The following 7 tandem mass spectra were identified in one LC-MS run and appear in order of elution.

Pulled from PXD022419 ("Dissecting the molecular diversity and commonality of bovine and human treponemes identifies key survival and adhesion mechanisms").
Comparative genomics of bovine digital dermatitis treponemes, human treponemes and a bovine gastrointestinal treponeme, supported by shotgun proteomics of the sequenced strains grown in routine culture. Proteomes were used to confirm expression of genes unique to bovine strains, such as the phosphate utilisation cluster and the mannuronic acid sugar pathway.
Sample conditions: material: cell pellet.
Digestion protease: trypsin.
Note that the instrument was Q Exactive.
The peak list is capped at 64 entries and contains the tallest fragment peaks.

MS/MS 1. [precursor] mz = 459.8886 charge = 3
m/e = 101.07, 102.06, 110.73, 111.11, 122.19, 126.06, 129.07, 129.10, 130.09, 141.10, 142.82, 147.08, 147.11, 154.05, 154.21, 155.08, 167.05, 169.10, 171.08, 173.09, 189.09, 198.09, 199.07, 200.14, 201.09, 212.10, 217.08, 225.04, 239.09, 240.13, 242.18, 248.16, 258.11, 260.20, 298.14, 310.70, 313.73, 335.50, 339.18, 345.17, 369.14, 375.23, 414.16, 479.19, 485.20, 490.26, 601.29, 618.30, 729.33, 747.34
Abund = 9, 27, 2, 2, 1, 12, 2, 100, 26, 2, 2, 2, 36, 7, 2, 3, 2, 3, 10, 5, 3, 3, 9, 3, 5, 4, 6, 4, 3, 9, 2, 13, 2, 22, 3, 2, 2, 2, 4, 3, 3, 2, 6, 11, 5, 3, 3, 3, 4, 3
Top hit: QSSEAKEQDDLK
Chance of being right: 0.99
Next best: n/a
Fragment matches:
y1	147.11
y2	260.20
y3	375.23
y4	490.26
y5	618.30
y6	747.34
y1-H2O	129.10
y1-NH3	130.09
y2-H2O	242.18
y5-NH3	601.29
y6-H2O	729.33
b2-H2O	198.09
b2-NH3	199.07
b4-H2O	414.16
b5-H2O	485.20
a1	101.07
imm(E)	102.06

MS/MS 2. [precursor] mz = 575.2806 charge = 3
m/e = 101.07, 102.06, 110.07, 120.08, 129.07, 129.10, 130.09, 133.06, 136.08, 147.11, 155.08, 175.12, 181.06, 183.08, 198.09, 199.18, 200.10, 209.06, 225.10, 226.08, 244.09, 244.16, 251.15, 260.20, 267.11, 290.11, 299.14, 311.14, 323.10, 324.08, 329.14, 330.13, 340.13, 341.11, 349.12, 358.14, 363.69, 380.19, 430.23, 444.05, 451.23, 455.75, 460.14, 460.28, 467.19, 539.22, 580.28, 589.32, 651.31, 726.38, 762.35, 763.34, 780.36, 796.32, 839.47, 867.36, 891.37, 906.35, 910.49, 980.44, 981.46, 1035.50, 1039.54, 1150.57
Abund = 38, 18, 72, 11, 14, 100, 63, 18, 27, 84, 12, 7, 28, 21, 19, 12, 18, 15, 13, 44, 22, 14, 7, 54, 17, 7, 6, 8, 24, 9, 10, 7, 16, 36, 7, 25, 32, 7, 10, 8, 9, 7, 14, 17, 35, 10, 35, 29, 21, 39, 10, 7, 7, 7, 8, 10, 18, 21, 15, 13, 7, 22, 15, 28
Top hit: QNDQAQEALHEAEIK
Chance of being right: 0.99
Next best: n/a
Fragment matches:
y1	147.11
y2	260.20
y4	460.28
y5	589.32
y6	726.38
y6 2+	363.69
y7	839.47
y8	910.49
y8 2+	455.75
y9	1039.54
b3	358.14
y1-H2O	129.10
y1-NH3	130.09
y10-NH3	1150.57
b2-H2O	225.10
b2-NH3	226.08
b3-H2O	340.13
b3-NH3	341.11
b5-H2O	539.22
b7-H2O	796.32
b8-H2O	867.36
b9-H2O	980.44
b14-H2O 2+	780.36
a1	101.07
internal-QA	200.10
internal-DQ	244.09
internal-LH	251.15
internal-HE	267.11
internal-AQE-H2O	311.14
internal-AQE	329.14
internal-EAE	330.13
internal-LHE	380.19
internal-EALH	451.23
internal-HEAE	467.19
imm(E)	102.06
imm(H)	110.07

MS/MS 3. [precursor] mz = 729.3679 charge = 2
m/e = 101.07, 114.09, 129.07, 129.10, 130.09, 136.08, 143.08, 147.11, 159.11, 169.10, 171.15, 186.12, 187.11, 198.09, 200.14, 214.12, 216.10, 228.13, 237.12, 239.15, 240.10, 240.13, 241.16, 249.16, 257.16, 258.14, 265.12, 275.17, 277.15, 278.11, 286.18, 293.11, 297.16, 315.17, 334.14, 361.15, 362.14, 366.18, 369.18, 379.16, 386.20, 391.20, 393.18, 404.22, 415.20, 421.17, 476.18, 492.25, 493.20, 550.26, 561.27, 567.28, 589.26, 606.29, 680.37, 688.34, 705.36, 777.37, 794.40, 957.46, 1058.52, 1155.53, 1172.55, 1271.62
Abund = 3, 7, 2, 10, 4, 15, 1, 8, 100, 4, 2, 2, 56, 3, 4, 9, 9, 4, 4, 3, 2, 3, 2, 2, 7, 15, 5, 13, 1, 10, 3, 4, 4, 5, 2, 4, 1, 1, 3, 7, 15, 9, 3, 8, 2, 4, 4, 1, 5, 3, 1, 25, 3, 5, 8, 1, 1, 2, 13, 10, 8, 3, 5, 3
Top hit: SVVNTYNIYEQK
Chance of being right: 0.99
Next best: n/a
Fragment matches:
y1	147.11
y2	275.17
y3	404.22
y4	567.28
y5	680.37
y6	794.40
y7	957.46
y8	1058.52
y9	1172.55
y10	1271.62
b2	187.11
b3	286.18
y1-H2O	129.10
y1-NH3	130.09
y2-H2O	257.16
y2-NH3	258.14
y3-H2O	386.20
y4-NH3	550.26
y6-NH3	777.37
y9-NH3	1155.53
b2-H2O	169.10
a2	159.11
internal-VN-CO	186.12
internal-NT-H2O	198.09
internal-NI-CO	200.14
internal-VN	214.12
internal-NT	216.10
internal-NI	228.13
internal-TY-CO	237.12
internal-IY-CO	249.16
internal-TY	265.12
internal-IY	277.15
internal-YN	278.11
internal-YE	293.11
internal-VNT-H2O	297.16
internal-VNT	315.17
internal-NTY-H2O	361.15
internal-NTY	379.16
internal-YNI	391.20
internal-YEQ	421.17
internal-TYNI	492.25
internal-NTYN	493.20
imm(Q)	101.07
imm(Y)	136.08

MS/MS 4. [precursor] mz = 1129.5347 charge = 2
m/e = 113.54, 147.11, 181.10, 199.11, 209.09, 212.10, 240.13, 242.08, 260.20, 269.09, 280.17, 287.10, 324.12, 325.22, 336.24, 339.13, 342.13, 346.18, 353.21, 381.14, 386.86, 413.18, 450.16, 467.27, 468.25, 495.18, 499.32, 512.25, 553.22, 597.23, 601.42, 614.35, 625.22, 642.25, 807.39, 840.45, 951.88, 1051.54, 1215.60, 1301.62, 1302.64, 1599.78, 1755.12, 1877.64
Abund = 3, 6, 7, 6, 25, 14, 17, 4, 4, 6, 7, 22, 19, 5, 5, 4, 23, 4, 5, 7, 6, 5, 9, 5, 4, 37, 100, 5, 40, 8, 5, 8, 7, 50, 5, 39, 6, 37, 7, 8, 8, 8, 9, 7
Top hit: EPDGNFPTVSYPNPEDPAALK
Chance of being right: 0.90
Next best: n/a
Fragment matches:
y1	147.11
y2	260.20
y5	499.32
y6	614.35
y8	840.45
y10	1051.54
b3	342.13
b2-H2O	209.09
b3-H2O	324.12
b4-H2O	381.14
b5-H2O	495.18
b6-H2O	642.25
a2	199.11
internal-PN	212.10
internal-PAA	240.13
internal-DGN	287.10
internal-PNPED	553.22

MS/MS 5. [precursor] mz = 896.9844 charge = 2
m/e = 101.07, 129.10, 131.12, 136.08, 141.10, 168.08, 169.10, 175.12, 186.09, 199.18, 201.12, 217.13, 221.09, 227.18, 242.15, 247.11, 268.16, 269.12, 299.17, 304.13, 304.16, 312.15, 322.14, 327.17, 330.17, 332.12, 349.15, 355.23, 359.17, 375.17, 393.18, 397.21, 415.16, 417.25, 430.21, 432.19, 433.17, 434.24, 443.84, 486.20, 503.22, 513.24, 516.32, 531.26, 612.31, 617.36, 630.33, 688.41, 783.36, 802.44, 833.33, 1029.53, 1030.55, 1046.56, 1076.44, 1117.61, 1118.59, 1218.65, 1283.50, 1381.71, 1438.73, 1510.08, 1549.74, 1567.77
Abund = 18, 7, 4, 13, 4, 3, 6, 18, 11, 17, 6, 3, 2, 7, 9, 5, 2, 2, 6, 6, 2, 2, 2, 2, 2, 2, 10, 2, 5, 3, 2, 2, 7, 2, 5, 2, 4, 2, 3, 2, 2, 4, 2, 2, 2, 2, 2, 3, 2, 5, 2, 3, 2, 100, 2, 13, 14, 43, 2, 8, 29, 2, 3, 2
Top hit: ILQGYTAPFNATVIER
Chance of being right: 0.99
Next best: n/a
Fragment matches:
y1	175.12
y2	304.16
y3	417.25
y4	516.32
y5	617.36
y6	688.41
y7	802.44
y9	1046.56
y10	1117.61
y11	1218.65
y12	1381.71
y13	1438.73
b2	227.18
b3	355.23
y9-NH3	1029.53
y14-NH3	1549.74
a2	199.18
internal-AP-CO	141.10
internal-AP	169.10
internal-QG	186.09
internal-TV	201.12
internal-GY	221.09
internal-LQ	242.15
internal-LQG	299.17
internal-GYT-H2O	304.13
internal-GYT	322.14
internal-QGY	349.15
internal-PFN	359.17
internal-GYTA	393.18
internal-APFN	430.21
internal-PFNAT	531.26
internal-PFNATV	630.33
imm(Y)	136.08

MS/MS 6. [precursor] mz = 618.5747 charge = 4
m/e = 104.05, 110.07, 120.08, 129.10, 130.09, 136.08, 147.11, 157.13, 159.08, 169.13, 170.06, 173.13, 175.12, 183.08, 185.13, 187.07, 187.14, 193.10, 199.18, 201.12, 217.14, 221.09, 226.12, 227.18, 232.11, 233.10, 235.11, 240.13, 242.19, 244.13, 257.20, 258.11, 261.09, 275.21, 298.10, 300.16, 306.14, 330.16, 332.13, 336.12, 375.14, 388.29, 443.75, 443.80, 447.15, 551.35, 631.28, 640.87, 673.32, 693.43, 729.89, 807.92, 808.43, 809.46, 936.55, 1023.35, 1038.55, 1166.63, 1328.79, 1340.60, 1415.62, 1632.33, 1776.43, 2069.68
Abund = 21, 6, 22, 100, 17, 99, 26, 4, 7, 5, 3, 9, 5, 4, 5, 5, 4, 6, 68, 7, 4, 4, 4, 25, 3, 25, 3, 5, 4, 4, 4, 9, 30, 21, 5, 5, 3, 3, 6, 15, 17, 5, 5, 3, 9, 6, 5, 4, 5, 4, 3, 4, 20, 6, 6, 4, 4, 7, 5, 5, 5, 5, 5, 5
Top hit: LIMEADALDGYLTEKDAAYLKK
Chance of being right: 0.90
Next best: n/a
Fragment matches:
y1	147.11
y2	275.21
y3	388.29
y4	551.35
y6	693.43
y8	936.55
y10	1166.63
y14 2+	807.92
b2	227.18
b6	673.32
y1-H2O	129.10
y1-NH3	130.09
y2-H2O	257.20
a2	199.18
internal-AL-CO	157.13
internal-AD-CO	159.08
internal-AL	185.13
internal-AD	187.07
internal-GY-CO	193.10
internal-GY	221.09
internal-ME-CO	233.10
internal-AY	235.11
internal-LK	242.19
internal-KD	244.13
internal-ADA	258.11
internal-ME	261.09
internal-DAL	300.16
internal-AAY	306.14
internal-MEA	332.13
internal-DGY	336.12
internal-MEAD	447.15
imm(M)	104.05
imm(Y)	136.08

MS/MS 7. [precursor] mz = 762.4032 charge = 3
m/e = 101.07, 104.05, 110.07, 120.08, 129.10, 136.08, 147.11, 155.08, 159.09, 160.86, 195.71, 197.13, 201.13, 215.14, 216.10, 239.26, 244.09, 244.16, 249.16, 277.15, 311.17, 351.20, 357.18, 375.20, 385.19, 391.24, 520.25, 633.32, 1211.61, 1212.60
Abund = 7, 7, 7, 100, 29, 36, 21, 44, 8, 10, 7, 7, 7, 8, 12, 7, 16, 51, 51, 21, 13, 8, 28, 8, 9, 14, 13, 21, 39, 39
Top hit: IYLNEINTIPGFTSISMFPK
Chance of being right: 0.90
Next best: n/a
Fragment matches:
y1	147.11
y2	244.16
y3	391.24
y11	1211.61
b2	277.15
b5	633.32
y1-H2O	129.10
a2	249.16
internal-PG	155.08
internal-TI-H2O	197.13
internal-TI	215.14
internal-NT	216.10
internal-NE	244.09
internal-LNE	357.18
imm(M)	104.05
imm(F)	120.08
imm(Y)	136.08